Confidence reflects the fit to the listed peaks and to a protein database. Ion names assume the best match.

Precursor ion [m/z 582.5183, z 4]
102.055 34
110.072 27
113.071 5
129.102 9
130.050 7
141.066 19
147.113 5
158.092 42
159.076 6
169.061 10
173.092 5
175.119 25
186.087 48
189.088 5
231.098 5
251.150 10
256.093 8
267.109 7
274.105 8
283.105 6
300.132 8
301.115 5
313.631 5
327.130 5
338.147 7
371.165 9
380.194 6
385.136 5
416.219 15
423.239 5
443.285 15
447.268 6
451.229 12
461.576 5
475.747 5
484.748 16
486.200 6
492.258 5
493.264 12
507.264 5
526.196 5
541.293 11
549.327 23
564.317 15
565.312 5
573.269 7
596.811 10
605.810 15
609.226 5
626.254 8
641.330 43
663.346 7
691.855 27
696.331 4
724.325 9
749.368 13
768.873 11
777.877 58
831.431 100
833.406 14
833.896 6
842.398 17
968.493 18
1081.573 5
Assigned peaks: 175.119 = y1 +R | 447.268 = y4 +SGK | 663.346 = y6 +SE | 831.431 = y8 +PA | 416.219 = y8^2+ | 968.493 = y9 +H | 484.748 = y9^2+ | 1081.573 = y10 +L | 541.293 = y10^2+ | 605.810 = y11^2+ +E | 641.330 = y12^2+ +A | 691.855 = y13^2+ +T | 461.576 = y13^3+ | 749.368 = y14^2+ +D | 777.877 = y15^2+ +G | 842.398 = y16^2+ +E | 186.087 = b2 +NA | 300.132 = b3 +N | 371.165 = b4 +A | 486.200 = b5 +D | 475.747 = y9-H2O^2+ | 596.811 = y11-H2O^2+ | 768.873 = y15-H2O^2+ | 833.896 = y16-NH3^2+ | 169.061 = b2-NH3 | 283.105 = b3-NH3 | 526.196 = b6-NH3 | 626.254 = b7-H2O | 158.092 = a2 | 141.066 = internal-GT-H2O | 159.076 = internal-GT | 173.092 = internal-TA | 231.098 = internal-TE | 251.150 = internal-LH | 256.093 = internal-DGT-H2O | 274.105 = internal-DGT | 301.115 = internal-NAD | 380.194 = internal-ELH | 451.229 = internal-AELH | 102.055 = Imm-E | 110.072 = Imm-H
Peptide candidates:
1. NANADGTEGDTAELHPASESGKR (confidence 0.99)
Elemental formula: C92H147N31O40
Calculated monoisotopic mass: 2326.0422 Da
Precursor mass error: +0.8 ppm
Bonds covered: 16 of 22
From protein: Uncharacterized protein (AXG93_2265s1120, A0A176WDM4)
Residues: 102-124
Organism: Marchantia polymorpha
Residues whose order the peaks leave open: N1-A2, G6-T7, P16-A17, S18-E19, S20-K22

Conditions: This sample is of Marchantia polymorpha origin. Recorded for this sample: run type: fraction series; material: thallus with rhizoids; pooled conditions: Tak-1, Tak-2, Mpfer-1, Mpmri-1; extract: strong cation exchange fractionation; fraction: SCX fraction 7. Proteolysis: trypsin. Tandem mass spectra were obtained on Q Exactive Plus by means of HCD fragmentation.